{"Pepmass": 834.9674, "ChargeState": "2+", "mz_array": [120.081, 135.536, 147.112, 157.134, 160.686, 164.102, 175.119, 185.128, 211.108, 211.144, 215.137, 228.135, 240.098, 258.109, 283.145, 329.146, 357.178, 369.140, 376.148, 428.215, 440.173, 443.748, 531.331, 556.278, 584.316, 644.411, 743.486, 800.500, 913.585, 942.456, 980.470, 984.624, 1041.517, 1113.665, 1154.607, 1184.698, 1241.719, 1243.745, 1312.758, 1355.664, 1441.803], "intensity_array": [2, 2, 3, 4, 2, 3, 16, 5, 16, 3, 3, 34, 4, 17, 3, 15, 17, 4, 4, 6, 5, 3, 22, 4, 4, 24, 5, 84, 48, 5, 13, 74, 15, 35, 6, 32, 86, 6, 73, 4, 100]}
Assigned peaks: internal-AL-28 (157.134), y1 (175.119), internal-AL (185.128), b2-17 (211.108), b2 (228.135), internal-QE-18 (240.098), internal-QE (258.109), internal-QEA (329.146), b3 (357.178), b4 (428.215), y5 (531.331), b6 (556.278), y6 (644.411), y7 (743.486), y8 (800.500), y9 (913.585), y10 (984.624), y11 (1113.665), y12 (1184.698), y13 (1241.719), y14 (1312.758), y15 (1441.803)
First choice: VQEAGAEALGVIGSVIR (confidence 0.99)
Modified residues: none
Precursor mass error: -0.2 ppm
Explained intensity: 89%
Backbone bonds with an ion: 12 of 16
Observed mass: 1667.920 Da
Order taken from the database: V1-Q2, G13-I16

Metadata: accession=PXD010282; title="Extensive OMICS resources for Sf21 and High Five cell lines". The study's record names Spodoptera frugiperda and Trichoplusia ni. Sample conditions: strain: High Five; material: cells; extract: tryptic peptides, high pH reversed-phase prefractionated; method: MaxQuant Andromeda peak list, HCD FTMS. The protein sample was treated with trypsin for digestion. Fragment peaks have been charge-reduced to 1+ wherever their charge could be determined.